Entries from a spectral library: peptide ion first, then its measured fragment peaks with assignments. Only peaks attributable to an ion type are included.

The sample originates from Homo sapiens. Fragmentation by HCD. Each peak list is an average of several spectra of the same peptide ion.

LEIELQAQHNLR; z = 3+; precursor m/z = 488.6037
102.055 : 13 = Imm-E
175.119 : 33 = y1
215.139 : 100 = a2
225.124 : 9 = b2-H2O
242.150 : 11 = LQ internal
243.135 : 75 = b2
288.204 : 19 = y2
356.219 : 6 = b3
369.705 : 7 = y6++
402.247 : 13 = y3
425.222 : 15 = y7-NH3++
433.734 : 8 = y7++
490.276 : 34 = y8++
539.306 : 29 = y4
545.793 : 16 = y9-H2O++
554.799 : 22 = y9++
611.340 : 26 = y10++
666.857 : 6 = y11-H2O++
667.364 : 28 = y5
675.861 : 8 = y11++
738.403 : 56 = y6
866.461 : 32 = y7
979.546 : 18 = y8
1108.588 : 7 = y9
Posterior probability: 0.99